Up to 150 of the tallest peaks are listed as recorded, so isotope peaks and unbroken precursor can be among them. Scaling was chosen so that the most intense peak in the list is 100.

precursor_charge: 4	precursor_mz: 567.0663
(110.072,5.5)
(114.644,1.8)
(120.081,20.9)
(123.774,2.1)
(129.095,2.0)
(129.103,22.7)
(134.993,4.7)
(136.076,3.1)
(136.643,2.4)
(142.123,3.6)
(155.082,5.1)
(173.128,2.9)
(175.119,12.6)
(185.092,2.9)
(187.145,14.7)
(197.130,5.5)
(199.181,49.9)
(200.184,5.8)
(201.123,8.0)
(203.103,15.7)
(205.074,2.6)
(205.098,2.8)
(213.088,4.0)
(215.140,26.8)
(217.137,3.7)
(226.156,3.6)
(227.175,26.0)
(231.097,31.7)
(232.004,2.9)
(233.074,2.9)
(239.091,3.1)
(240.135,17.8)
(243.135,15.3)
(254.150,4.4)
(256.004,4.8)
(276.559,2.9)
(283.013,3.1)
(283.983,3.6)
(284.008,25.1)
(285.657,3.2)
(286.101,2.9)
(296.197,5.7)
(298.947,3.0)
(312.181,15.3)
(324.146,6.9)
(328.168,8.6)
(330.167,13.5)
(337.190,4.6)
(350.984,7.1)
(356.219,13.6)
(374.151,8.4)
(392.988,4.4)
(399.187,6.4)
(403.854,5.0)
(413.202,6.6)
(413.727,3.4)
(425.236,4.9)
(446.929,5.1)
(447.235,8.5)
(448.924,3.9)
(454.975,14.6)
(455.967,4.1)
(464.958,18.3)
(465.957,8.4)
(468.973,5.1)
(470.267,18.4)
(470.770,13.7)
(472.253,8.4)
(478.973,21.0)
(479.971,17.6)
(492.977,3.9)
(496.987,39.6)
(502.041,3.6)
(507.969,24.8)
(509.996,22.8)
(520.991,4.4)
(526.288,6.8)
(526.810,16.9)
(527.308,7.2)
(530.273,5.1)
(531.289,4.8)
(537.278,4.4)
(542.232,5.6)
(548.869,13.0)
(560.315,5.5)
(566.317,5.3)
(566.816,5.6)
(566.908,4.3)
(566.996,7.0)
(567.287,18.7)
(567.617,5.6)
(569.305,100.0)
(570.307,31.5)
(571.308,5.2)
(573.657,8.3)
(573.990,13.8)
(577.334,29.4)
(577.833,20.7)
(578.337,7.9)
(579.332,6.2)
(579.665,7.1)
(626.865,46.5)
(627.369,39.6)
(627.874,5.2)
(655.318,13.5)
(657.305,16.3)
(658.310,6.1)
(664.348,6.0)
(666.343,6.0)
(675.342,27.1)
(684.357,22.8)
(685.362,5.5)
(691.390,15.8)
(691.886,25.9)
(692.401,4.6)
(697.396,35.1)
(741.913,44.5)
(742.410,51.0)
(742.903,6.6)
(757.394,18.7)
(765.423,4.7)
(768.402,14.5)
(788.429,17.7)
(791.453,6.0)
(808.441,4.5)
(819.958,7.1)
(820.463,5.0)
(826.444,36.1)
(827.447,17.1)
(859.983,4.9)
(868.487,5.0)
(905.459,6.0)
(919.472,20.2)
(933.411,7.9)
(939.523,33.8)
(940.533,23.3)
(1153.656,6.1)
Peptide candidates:
* ILESSPGVTEVTIIEKPPAER [0.99]
Calculated monoisotopic mass: 2264.2264 Da
Mass error: +4.3 ppm
Bond coverage: 16 of 20
Source protein: Tubulin polyglutamylase complex subunit 2 (TPGS2, Q68CL5)
Protein positions: 27-47
Protein's organism: Homo sapiens
Peaks accounted for: 155.082 -> PG internal; 173.128 -> VT-CO internal; 175.119 -> y1; 185.092 -> SP internal; 187.145 -> TI-CO internal; 197.130 -> TI-H2O internal; 199.181 -> a2; 200.184 -> a2+i; 201.123 -> VT internal; 203.103 -> TE-CO internal; 213.088 -> TE-H2O internal; 215.140 -> TI internal; 226.156 -> KP internal; 227.175 -> b2; 231.097 -> TE internal; 243.135 -> LE internal; 254.150 -> PGV internal; 330.167 -> LES internal; 356.219 -> b3; 413.727 -> y7²⁺; 425.236 -> b4-H2O; 470.267 -> y8²⁺; 470.770 -> y8²⁺+i; 472.253 -> y4; 526.810 -> y9²⁺; 527.308 -> y9²⁺+i; 569.305 -> y5; 570.307 -> y5+i; 571.308 -> y5+2i; 577.334 -> y10²⁺; 577.833 -> y10²⁺+i; 578.337 -> y10²⁺+2i; 579.332 -> y16³⁺; 579.665 -> y16³⁺+i; 626.865 -> y11²⁺; 627.369 -> y11²⁺+i; 627.874 -> y11²⁺+2i; 666.343 -> b7-H2O; 684.357 -> b7; 685.362 -> b7+i; 691.390 -> y12²⁺; 691.886 -> y12²⁺+i; 697.396 -> y6; 741.913 -> y13²⁺; 742.410 -> y13²⁺+i; 765.423 -> b8-H2O; 791.453 -> y14²⁺; 808.441 -> y7-H2O; 819.958 -> y15²⁺; 820.463 -> y15²⁺+i; 826.444 -> y7; 827.447 -> y7+i; 868.487 -> y16²⁺; 939.523 -> y8; 940.533 -> y8+i; 1153.656 -> y10

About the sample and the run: organism=Homo sapiens. Digested with trypsin. Ions fragmented via HCD.